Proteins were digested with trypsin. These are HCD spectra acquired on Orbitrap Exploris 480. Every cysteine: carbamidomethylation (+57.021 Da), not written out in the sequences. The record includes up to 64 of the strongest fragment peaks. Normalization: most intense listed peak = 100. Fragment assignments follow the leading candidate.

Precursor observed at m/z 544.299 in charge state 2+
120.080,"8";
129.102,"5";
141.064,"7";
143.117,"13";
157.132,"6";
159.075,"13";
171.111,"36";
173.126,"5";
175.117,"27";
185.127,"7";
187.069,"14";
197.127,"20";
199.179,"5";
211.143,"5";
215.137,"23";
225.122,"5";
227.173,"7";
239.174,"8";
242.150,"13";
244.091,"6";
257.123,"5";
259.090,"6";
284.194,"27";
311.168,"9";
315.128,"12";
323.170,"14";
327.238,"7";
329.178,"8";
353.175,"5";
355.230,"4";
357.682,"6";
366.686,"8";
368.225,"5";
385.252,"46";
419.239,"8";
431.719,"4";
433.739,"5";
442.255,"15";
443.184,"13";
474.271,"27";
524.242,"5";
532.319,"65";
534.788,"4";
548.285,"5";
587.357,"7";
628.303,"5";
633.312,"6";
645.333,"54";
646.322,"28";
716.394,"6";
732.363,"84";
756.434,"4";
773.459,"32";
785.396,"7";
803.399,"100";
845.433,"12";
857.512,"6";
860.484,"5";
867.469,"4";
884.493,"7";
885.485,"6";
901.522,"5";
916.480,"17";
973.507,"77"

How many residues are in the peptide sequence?
Residues: 9.

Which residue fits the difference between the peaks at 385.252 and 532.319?
Difference 147.067, in line with phenylalanine (F) (residue mass 147.068).

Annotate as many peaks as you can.
ion	m/z
y1 +R	175.117
y3 +PI	385.252
y4 +F	532.319
y6 +QI	773.459
y7 +Q	901.522
b2 +AD	187.069
b3 +Q	315.128
b4 +Q	443.184
y3-NH3	368.225
y6-NH3	756.434
y7-NH3	884.493
a2	159.075
immonium F	120.080

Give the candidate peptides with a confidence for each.
ADQQIFPIR
Match confidence: 95%
Lower-ranked matches: none in contention
Likely also present: IGLASPEMIR (2+), giving b2 171.111, b3 284.194, b4 355.230, y3 419.239, y4 548.285, y5 645.333, y6 732.363, y7 803.399, y8 916.480, y9 973.507